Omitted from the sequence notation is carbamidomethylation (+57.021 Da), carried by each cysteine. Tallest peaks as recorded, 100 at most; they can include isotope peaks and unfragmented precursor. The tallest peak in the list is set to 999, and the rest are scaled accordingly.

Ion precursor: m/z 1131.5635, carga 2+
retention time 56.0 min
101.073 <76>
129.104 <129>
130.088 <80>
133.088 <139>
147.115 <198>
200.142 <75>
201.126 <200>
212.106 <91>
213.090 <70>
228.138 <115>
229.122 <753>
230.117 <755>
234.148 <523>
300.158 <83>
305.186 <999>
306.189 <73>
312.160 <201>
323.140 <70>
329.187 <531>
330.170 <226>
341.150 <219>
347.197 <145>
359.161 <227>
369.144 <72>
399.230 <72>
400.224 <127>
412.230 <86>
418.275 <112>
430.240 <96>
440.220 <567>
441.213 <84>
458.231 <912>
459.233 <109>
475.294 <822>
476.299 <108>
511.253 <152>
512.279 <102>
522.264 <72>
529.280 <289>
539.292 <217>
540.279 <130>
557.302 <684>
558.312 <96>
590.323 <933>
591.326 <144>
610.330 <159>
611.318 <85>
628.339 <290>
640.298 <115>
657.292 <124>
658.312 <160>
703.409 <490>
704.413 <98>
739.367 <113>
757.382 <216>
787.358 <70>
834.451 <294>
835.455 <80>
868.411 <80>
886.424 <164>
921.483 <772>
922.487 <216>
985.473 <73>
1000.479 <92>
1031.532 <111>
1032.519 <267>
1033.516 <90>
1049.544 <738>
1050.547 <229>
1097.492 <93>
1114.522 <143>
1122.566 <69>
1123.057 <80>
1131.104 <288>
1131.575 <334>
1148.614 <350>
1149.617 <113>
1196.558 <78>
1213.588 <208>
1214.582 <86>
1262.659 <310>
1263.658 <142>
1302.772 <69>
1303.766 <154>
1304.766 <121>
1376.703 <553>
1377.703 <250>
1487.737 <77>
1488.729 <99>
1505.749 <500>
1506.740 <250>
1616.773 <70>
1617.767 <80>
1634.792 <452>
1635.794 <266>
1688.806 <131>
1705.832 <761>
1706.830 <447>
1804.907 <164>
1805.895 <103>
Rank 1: VETQVAEENNVQSMIDGLASK (99%)
Formula: C93H156N26O37S
Monoisotopic mass: 2261.0845 Da
Precursor mass error: +12.3 ppm
Share of listed intensity explained: 87%
Bond coverage: 19 of 20
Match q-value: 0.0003
Observed mass: 2261.112 Da
Order not shown by the fragments: V1-E2
Peaks accounted for:
ion	m/z
y1 +K	147.115
y2 +S	234.148
y3 +A	305.186
y4 +L	418.275
y5 +G	475.294
y6 +D	590.323
y7 +I	703.409
y8 +M	834.451
y9 +S	921.483
y10 +Q	1049.544
y11 +V	1148.614
y12 +N	1262.659
y13 +N	1376.703
y14 +E	1505.749
y15 +E	1634.792
y16 +A	1705.832
y17 +V	1804.907
b2 +VE	229.122
b3 +T	330.170
b4 +Q	458.231
b5 +V	557.302
b6 +A	628.339
b7 +E	757.382
b8 +E	886.424
b9 +N	1000.479
b10 +N	1114.522
b11 +V	1213.588
y1-H2O	129.104
y1-NH3	130.088
y10-H2O	1031.532
y10-NH3	1032.519
y14-H2O	1487.737
y14-NH3	1488.729
y15-H2O	1616.773
y15-NH3	1617.767
y16-NH3	1688.806
b3-H2O	312.160
b4-H2O	440.220
b5-H2O	539.292
b5-NH3	540.279
b6-H2O	610.330
b6-NH3	611.318
b7-H2O	739.367
b8-H2O	868.411
b10-NH3	1097.492
b11-NH3	1196.558
a2	201.126
p-H2O^2	1122.566
internal-QV-CO	200.142
internal-TQ-H2O	212.106
internal-QV	228.138
internal-TQ	230.117
internal-VAE	300.158
internal-TQV	329.187
internal-ETQ-H2O	341.150
internal-ETQ	359.161
internal-IDGL	399.230
internal-TQVA	400.224
imm(Q)	101.073
y3 isotope	306.189
b4 isotope	459.233
y5 isotope	476.299
y6 isotope	591.326
y7 isotope	704.413
y8 isotope	835.455
y9 isotope	922.487
y10-NH3 isotope	1033.516
y10 isotope	1050.547
y11 isotope	1149.617
b11 isotope	1214.582
y12 isotope	1263.658
y13 isotope	1377.703
y14 isotope	1506.740
y15 isotope	1635.794
y16 isotope	1706.830

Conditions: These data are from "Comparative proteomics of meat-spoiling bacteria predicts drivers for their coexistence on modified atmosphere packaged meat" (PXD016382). Sample conditions: material: bacterial cells; medium: meat simulation medium; time: exponential growth phase. Digested with trypsin. Spectra from Q Exactive HF-X, fragmentation method HCD.